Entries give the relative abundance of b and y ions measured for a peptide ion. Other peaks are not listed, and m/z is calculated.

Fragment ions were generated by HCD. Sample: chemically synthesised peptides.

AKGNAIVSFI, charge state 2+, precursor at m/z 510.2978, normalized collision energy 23
132.102  49 "y1"
200.139  3 "b2"
278.166  2 "b6^2+"
279.170  100 "y2"
327.700  2 "b7^2+"
366.202  36 "y3"
371.216  9 "b8^2+"
442.241  8 "b5"
444.751  6 "b9^2+"
465.271  17 "y4"
555.325  33 "b6"
578.355  6 "y5"
654.393  67 "b7"
741.425  83 "b8"
888.494  74 "b9"

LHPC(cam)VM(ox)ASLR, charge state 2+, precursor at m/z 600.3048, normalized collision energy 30
175.119  8 "y1"
251.150  99 "b2"
446.272  1 "y4"
475.233  37 "y8^2+"
543.763  10 "y9^2+"
593.308  2 "y5"
692.376  5 "y6"
825.375  1 "b7"
852.407  4 "y7"
949.459  100 "y8"

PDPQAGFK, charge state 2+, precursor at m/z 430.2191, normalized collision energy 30
147.113  6 "y1"
213.087  34 "b2"
294.181  3 "y2"
324.179  23 "y6^2+"
351.203  8 "y3"
381.693  1 "y7^2+"
422.240  21 "y4"
438.198  1 "b4"
509.235  1 "b5"
550.298  7 "y5"
566.257  1 "b6"
647.351  100 "y6"
762.378  18 "y7"

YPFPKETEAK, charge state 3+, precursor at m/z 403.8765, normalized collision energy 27
147.113  10 "y1"
218.150  22 "y2"
261.123  7 "b2"
347.193  2 "y3"
353.193  5 "y6^2+"
401.719  70 "y7^2+"
408.192  2 "b3"
448.240  10 "y4"
475.253  42 "y8^2+"
505.245  2 "b4"
523.779  77 "y9^2+"
577.283  15 "y5"
705.378  9 "y6"
802.430  100 "y7"
949.499  6 "y8"